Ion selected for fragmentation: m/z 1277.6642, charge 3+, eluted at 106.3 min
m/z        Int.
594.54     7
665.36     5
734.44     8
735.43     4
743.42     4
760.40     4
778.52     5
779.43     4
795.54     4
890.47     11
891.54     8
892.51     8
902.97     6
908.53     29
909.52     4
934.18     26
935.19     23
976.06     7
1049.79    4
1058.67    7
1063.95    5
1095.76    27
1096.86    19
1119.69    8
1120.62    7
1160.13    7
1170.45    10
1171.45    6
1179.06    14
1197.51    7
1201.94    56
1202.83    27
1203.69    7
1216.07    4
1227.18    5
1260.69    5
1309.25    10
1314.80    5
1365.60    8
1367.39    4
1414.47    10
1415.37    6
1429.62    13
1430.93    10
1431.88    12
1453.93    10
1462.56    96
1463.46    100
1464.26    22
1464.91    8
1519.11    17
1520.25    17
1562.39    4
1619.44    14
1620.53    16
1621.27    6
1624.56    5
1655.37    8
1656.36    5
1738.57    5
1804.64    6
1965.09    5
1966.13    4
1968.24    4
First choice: LIAGPAANSLPPIVDPDPLIPC(+57.02)DLM(+15.99)DGRDAFLTLAR 90%
Error: -1.0 ppm | Matched intensity: 55% | Species: Homo sapiens | Measured neutral mass: 3829.971 Da | Order not fixed by the main ion series: L1-A7, I13-V14, P16-D17, P18-I20, P21-D26, G27-R28, D29-R36
Annotation: b28^2 at 1463.46 | y26^2 at 1462.56 | y21^2 at 1201.94 | b10 at 908.53 | y19^2 at 1095.76 | y16^2 at 934.18 | y27^2 at 1519.11 | y29^2 at 1619.44 | b15 at 1429.62 | b10-18 at 890.47 | y24^2 at 1365.60 | y10 at 1119.69 | b7 at 594.54 | y10 iso1 at 1120.62 | b20 at 1965.09 | b14 at 1314.80 | b9-17 at 778.52 | b10 iso1 at 909.52 | b20 iso1 at 1966.13 | b9 at 795.54 | y28^2 at 1562.39

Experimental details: Digestion of the proteins employed trypsin. Instrument: LTQ Orbitrap Elite; fragmentation: CID. Fragment tolerance: 0.5 m/z.